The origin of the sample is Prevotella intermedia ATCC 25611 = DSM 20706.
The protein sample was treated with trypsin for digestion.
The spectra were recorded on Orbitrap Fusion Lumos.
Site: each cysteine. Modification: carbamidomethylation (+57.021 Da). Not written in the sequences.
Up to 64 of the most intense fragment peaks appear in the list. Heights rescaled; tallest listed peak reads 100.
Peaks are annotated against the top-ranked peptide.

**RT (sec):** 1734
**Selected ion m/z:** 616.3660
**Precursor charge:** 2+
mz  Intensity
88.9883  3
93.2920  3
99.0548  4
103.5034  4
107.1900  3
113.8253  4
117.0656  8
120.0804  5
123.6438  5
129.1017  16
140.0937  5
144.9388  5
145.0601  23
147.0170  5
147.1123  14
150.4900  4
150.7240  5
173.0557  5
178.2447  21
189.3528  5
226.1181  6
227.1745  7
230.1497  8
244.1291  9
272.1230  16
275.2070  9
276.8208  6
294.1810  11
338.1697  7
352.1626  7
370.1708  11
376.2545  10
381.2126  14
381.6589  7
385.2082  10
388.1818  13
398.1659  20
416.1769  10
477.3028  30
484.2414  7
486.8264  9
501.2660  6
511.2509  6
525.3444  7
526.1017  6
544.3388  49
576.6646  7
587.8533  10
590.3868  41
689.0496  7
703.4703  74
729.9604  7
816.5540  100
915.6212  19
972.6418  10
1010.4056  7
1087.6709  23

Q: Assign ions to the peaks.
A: y1 147.11, y2 275.21, y3 376.25, y4 477.30, y5 590.39, y6 703.47, y7 816.55, y8 915.62, y9 972.64, y9^2+ 486.83, y10 1087.67, y10^2+ 544.34, y11^2+ 587.85, b2 145.06, b5 416.18, y1-H2O 129.10, b5-H2O 398.17, b6-H2O 511.25, a2 117.07, a5 388.18, int(N[+0.9840]G) 173.06, int(II) 227.17, int(TK) 230.15, int(N[+0.9840]GV) 272.12, int(N[+0.9840]GVI) 385.21

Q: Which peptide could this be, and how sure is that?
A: GSN[+0.9840]GVIIITTKK
ID confidence: confident, 99%